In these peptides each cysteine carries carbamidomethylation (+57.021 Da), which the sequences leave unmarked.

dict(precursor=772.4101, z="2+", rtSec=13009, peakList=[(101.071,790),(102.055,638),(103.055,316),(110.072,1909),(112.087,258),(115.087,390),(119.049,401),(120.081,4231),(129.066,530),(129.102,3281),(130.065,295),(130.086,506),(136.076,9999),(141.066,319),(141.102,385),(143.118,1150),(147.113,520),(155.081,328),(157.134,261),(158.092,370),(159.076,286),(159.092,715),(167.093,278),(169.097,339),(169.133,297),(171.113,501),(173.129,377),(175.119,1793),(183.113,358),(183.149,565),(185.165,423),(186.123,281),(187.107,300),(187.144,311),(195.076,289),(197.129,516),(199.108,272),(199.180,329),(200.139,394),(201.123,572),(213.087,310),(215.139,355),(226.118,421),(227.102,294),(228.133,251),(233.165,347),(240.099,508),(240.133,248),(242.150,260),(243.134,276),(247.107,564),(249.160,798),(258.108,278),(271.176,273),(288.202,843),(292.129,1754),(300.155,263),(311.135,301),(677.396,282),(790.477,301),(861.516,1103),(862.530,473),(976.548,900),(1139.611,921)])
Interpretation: GAYIYN(deam)ALIEFIR (very high)
Modified residues: deamidation on N6
Formula: C74H110N16O20
Calculated monoisotopic mass: 1542.8082 Da
Mass error: -1.7 ppm
Matched intensity: 53%
From protein: Threonine--tRNA ligase 1, cytoplasmic (TARS1, P26639)
Protein positions: 349-361
Taxon: Homo sapiens
Stretches of unproven order: G1-A2, I9-F11
Peaks accounted for: a2 at 101.071, imm(E) at 102.055, imm(R-NH3) at 112.087, imm(F) at 120.081, b2 at 129.066, imm(Y) at 136.076, y1-NH3 at 158.092, y1 at 175.119, int(IE-CO) at 215.139, int(IE) at 243.134, y2-NH3 at 271.176, y2 at 288.202, b3 at 292.129, int(N(deam)AL) at 300.155, y5 at 677.396, y6 at 790.477, y7 at 861.516, y8 at 976.548, y9 at 1139.611

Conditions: Species of origin: Homo sapiens. The sample: strain: HUVEC (primary human umbilical vein endothelial cells); material: endothelial cells; extract: cytoplasmic protein fraction; treatment: untreated control; method: Q Exactive, data-dependent acquisition, label-free. Enzyme: trypsin. Ion dissociation was performed by HCD.